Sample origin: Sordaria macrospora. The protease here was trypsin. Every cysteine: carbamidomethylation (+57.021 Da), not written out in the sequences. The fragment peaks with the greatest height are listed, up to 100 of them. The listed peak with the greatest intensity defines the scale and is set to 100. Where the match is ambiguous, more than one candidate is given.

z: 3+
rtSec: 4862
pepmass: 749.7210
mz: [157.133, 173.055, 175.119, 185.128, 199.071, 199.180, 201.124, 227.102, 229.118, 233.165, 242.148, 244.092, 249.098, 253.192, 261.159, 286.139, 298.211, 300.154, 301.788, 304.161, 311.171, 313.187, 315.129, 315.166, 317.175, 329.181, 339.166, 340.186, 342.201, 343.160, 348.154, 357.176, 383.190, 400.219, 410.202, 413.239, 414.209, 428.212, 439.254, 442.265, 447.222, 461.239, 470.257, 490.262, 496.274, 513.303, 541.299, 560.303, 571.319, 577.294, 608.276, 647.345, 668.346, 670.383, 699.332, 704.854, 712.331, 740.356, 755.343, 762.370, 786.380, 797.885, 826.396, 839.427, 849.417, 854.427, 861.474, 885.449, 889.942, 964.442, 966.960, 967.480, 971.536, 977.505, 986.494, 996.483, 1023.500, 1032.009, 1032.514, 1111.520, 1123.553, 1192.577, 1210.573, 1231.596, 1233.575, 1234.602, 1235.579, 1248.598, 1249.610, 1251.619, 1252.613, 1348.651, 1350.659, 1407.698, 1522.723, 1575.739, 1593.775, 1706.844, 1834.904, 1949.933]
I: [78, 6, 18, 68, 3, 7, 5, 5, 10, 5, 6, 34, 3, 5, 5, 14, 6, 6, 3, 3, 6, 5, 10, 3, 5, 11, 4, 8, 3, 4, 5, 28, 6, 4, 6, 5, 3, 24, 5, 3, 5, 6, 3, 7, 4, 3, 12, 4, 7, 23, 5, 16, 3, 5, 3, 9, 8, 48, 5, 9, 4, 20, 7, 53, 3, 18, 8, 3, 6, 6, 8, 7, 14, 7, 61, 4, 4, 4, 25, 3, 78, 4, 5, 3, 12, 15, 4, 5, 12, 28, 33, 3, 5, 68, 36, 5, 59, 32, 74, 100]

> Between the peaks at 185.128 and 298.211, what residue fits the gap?
Subtraction gives 113.083, which matches the residue mass of leucine or isoleucine (L/I) (113.084).

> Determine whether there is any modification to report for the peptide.
Yes, it is modified: deamidation on N9.

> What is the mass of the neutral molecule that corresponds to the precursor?
2246.141 Da, obtained as 3 × (m/z − 1.00728).

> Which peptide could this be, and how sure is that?
ALIDGAIAN[+0.9840]GVQHFVYSSVER
Confidence: very strong, 98%
Not ruled out: none close

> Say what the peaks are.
{"y1+": 175.119, "y2+": 304.161, "y4+": 490.262, "y5+": 577.294, "y6+": 740.356, "y7+": 839.427, "y8+": 986.494, "y9+": 1123.553, "y10+": 1251.619, "y12+": 1407.698, "y13+": 1522.723, "y14+": 1593.775, "y15+": 1706.844, "y17+": 1834.904, "y18+": 1949.933, "y19++": 1032.009, "b2+": 185.128, "b3+": 298.211, "b4+": 413.239, "b5+": 470.257, "b6+": 541.299, "b14++": 704.854, "y14-H2O+": 1575.739, "y18-NH3++": 966.960, "y19-NH3++": 1023.500, "a2+": 157.133, "a5+": 442.265, "a6+": 513.303, "int DG": 173.055, "int ID-CO": 201.124, "int ID": 229.118, "int GAI": 242.148, "int DGA": 244.092, "int IDG": 286.139, "int IAN[+0.9840]": 300.154, "int GAIA": 313.187, "int LID": 342.201, "int AN[+0.9840]GV": 343.160, "int IDGA": 357.176, "y10+ M+1": 1252.613}

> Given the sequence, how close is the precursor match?
Theory gives m/z 749.7183; the error is then +3.6 ppm.

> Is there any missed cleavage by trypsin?
It has none.

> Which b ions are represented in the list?
b2, b3, b4, b5, b6 and b14.

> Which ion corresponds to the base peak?
The identity of the m/z 1949.933 peak is y18+: the last 18 residues (DGAIANGVQHFVYSSVER), charge 1+.